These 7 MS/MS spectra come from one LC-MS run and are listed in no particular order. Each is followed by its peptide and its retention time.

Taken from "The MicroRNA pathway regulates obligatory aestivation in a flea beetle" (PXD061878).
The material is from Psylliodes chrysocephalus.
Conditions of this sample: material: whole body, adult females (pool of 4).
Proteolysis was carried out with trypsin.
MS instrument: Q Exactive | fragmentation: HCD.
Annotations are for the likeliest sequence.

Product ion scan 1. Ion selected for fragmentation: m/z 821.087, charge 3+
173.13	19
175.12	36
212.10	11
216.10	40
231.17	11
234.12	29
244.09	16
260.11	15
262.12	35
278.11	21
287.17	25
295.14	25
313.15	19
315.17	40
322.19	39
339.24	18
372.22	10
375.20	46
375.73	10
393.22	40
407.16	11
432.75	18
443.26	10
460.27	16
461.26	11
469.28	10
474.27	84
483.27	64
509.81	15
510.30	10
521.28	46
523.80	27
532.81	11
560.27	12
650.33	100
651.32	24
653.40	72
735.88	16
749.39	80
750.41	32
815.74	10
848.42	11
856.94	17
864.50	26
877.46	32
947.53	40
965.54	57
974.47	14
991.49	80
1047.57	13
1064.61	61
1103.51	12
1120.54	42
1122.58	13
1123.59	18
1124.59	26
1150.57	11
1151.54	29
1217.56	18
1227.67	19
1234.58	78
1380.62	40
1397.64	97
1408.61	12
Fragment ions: y1 = 175.12 | internal PN = 212.10 | b3 = 216.10 | internal NE = 244.09 | internal YN = 278.11 | a4 = 287.17 | internal PNT-H2O = 295.14 | internal PNT = 313.15 | b4 = 315.17 | y2 = 322.19 | internal KPL = 339.24 | y6++ = 375.20 | b8++ = 375.73 | y3 = 393.22 | internal YNE = 407.16 | b9++ = 432.75 | b5 = 443.26 | b10-H2O++ = 474.27 | b10++ = 483.27 | y4 = 521.28 | b11-H2O++ = 523.80 | b11++ = 532.81 | y5 = 650.33 | b7 = 653.40 | b14++ = 735.88 | y6 = 749.39 | b16-NH3++ = 848.42 | b16++ = 856.94 | b9 = 864.50 | y7 = 877.46 | b10-H2O = 947.53 | b10 = 965.54 | y8-NH3 = 974.47 | y8 = 991.49 | b11-NH3 = 1047.57 | b11 = 1064.61 | y9-NH3 = 1103.51 | y9 = 1120.54 | y19++ = 1123.59 | y10-NH3 = 1217.56 | b12 = 1227.67 | y10 = 1234.58 | y11-NH3 = 1380.62 | y11 = 1397.64
ID: SGAVKPLPNTVYNENQVEQAFR, high
Eluted at 41.9 min

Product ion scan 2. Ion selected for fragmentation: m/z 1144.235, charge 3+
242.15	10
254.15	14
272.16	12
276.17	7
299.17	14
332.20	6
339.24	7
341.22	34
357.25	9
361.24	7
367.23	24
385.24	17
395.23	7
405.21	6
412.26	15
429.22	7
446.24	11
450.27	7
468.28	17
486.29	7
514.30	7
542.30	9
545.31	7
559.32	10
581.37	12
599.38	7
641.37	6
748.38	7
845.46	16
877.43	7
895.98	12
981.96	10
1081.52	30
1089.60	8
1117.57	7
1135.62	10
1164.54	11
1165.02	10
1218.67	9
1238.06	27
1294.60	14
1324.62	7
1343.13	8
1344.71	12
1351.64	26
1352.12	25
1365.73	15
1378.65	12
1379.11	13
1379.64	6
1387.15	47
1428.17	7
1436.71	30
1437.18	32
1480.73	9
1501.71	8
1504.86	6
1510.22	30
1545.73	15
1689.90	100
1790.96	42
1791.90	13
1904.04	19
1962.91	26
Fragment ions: y2 = 276.17 | internal NLA = 299.17 | internal LAF = 332.20 | b3 = 341.22 | b4-NH3 = 395.23 | y3 = 405.21 | b4 = 412.26 | internal NLAF = 446.24 | b5-NH3 = 542.30 | b5 = 559.32 | b6-NH3 = 641.37 | y6 = 748.38 | y7 = 877.43 | y18++ = 981.96 | y9 = 1081.52 | y21++ = 1164.54 | y22++ = 1238.06 | y23++ = 1294.60 | y24-NH3++ = 1343.13 | y24++ = 1351.64 | y25++ = 1387.15 | y26-NH3++ = 1428.17 | y27-NH3++ = 1501.71 | y27++ = 1510.22 | y28++ = 1545.73 | y18 = 1962.91
ID: LNLAFVANLFNNHPGLEQNGADGFETIEETR, fairly high
Eluted at 79.5 min

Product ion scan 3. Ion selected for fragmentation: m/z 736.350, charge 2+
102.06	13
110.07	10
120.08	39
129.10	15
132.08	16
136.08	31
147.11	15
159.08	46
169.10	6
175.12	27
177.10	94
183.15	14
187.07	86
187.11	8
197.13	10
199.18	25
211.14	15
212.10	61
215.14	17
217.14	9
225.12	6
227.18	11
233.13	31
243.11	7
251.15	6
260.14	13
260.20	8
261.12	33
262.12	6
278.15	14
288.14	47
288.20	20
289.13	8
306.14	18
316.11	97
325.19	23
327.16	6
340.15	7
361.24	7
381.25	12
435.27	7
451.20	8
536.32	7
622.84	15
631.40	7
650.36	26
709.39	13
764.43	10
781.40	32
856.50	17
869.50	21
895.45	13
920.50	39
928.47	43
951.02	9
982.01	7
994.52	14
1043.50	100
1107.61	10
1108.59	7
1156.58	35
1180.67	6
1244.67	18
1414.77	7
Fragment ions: imm. E = 102.06 | imm. F = 120.08 | a2 = 159.08 | y1 = 175.12 | b2 = 187.07 | y2 = 288.20 | b3 = 316.11 | y3 = 435.27 | y4 = 536.32 | y5 = 650.36 | y6 = 781.40 | y7 = 928.47 | y8 = 1043.50 | y9 = 1156.58
ID: DAEIDFMNTFIR, high
Eluted at 78.2 min

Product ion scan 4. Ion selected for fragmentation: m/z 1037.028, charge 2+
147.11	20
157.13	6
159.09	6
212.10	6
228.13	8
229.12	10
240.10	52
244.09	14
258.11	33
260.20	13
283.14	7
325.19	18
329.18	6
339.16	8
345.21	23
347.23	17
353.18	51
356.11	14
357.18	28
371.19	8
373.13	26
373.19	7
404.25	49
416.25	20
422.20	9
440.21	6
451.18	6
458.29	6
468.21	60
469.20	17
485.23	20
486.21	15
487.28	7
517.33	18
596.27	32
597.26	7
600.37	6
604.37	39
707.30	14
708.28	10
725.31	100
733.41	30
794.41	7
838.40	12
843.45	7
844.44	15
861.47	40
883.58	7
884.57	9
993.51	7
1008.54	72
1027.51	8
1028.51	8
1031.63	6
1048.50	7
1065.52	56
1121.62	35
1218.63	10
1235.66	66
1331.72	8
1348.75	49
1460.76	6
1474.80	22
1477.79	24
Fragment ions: y1 = 147.11 | a2 = 212.10 | internal LN = 228.13 | internal LD = 229.12 | b2 = 240.10 | internal DQ = 244.09 | internal QE = 258.11 | y2 = 260.20 | a3 = 325.19 | y3 = 347.23 | b3 = 353.18 | internal QLD = 357.18 | internal QEL = 371.19 | internal DQE = 373.13 | y4 = 404.25 | a4 = 440.21 | b4-NH3 = 451.18 | b4 = 468.21 | internal QLDQ = 485.23 | y5 = 517.33 | b5 = 596.27 | y6 = 604.37 | b6-H2O = 707.30 | b6-NH3 = 708.28 | b6 = 725.31 | y7 = 733.41 | b7 = 838.40 | y8-H2O = 843.45 | y8-NH3 = 844.44 | y8 = 861.47 | y9 = 1008.54 | parent-NH3++ = 1028.51 | b9-NH3 = 1048.50 | b9 = 1065.52 | y10 = 1121.62 | y11-NH3 = 1218.63 | y11 = 1235.66 | y12-NH3 = 1331.72 | y12 = 1348.75 | y13-NH3 = 1460.76 | y13 = 1477.79
ID: [Gln->pyro-Glu]-QQLDQELNLFQESLGSLK, high
Eluted at 90.1 min

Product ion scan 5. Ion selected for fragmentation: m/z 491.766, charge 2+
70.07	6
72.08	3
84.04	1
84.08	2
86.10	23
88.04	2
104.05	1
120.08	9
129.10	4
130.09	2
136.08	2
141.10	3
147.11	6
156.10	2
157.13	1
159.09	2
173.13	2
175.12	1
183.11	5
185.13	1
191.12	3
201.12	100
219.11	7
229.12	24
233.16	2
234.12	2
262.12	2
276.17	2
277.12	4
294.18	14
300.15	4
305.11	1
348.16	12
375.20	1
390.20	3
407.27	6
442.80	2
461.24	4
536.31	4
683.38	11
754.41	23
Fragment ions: imm. E-H2O = 84.04 | imm. K-NH3 = 84.08 | imm. L/I = 86.10 | a1 = 88.04 | imm. F = 120.08 | y1-H2O = 129.10 | y1-NH3 = 130.09 | y1 = 147.11 | internal LA-CO = 157.13 | internal LA = 185.13 | internal AF-CO = 191.12 | a2 = 201.12 | internal AF = 219.11 | b2 = 229.12 | y2-H2O = 276.17 | internal FE = 277.12 | y2 = 294.18 | b3 = 300.15 | internal AFE = 348.16 | internal FEI = 390.20 | y3 = 407.27 | internal LAFE = 461.24 | y4 = 536.31 | y5 = 683.38 | y6 = 754.41
ID: DLAFEIFK, high
Eluted at 68.9 min

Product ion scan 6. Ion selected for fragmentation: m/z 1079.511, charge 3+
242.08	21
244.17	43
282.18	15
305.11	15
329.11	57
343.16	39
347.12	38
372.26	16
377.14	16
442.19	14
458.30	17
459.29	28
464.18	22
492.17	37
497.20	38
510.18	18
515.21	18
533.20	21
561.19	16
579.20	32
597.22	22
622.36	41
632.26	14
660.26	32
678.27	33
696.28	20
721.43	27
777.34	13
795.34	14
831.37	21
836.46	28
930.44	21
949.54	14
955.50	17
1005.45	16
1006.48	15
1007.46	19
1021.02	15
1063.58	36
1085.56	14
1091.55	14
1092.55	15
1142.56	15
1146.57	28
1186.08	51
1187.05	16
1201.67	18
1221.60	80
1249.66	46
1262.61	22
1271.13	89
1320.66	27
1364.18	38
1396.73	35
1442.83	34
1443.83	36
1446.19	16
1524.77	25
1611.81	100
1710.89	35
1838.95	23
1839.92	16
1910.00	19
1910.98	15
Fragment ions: b3-H2O = 242.08 | y2 = 244.17 | b4-H2O = 329.11 | internal NLD = 343.16 | b4 = 347.12 | y3 = 372.26 | y4 = 459.29 | b5-H2O = 492.17 | b5 = 510.18 | b6-H2O = 579.20 | b6 = 597.22 | y5 = 622.36 | b7-H2O = 678.27 | b7 = 696.28 | y6 = 721.43 | b8-H2O = 777.34 | b8 = 795.34 | y7 = 836.46 | y8 = 949.54 | y16++ = 955.50 | y17++ = 1021.02 | y9 = 1063.58 | y19++ = 1142.56 | y20++ = 1186.08 | y21++ = 1221.60 | y10 = 1249.66 | y22-NH3++ = 1262.61 | y22++ = 1271.13 | y23++ = 1320.66 | y24++ = 1364.18 | y11 = 1396.73 | y12 = 1524.77 | y13 = 1611.81 | y14 = 1710.89 | y15 = 1838.95 | y16 = 1910.00
ID: DSGSYSVVASNEMAQVSQFWNLDVYSKPK, high
Eluted at 78.3 min

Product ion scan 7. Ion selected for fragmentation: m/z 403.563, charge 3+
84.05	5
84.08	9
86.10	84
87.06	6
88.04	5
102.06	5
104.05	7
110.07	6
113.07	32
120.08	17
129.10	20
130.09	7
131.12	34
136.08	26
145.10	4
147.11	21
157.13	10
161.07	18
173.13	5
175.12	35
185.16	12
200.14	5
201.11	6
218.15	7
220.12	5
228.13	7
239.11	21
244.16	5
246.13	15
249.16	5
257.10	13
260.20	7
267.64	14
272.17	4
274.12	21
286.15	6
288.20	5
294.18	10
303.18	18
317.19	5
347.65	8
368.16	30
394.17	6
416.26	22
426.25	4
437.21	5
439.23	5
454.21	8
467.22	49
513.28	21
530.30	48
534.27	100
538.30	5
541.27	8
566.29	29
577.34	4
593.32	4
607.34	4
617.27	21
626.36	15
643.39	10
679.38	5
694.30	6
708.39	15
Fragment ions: imm. E-H2O = 84.05 | imm. L/I = 86.10 | imm. N = 87.06 | imm. E = 102.06 | imm. H = 110.07 | y1 = 175.12 | internal LN-CO = 200.14 | internal LN = 228.13 | b2 = 239.11 | y2-NH3 = 286.15 | y2 = 303.18 | b3 = 368.16 | y3 = 416.26 | a4 = 439.23 | b4 = 467.22 | y4-NH3 = 513.28 | y4 = 530.30 | a5 = 538.30 | b5 = 566.29 | y5-NH3 = 626.36 | y5 = 643.39 | b6 = 679.38
ID: THEVVLNLQR, high
Eluted at 23.2 min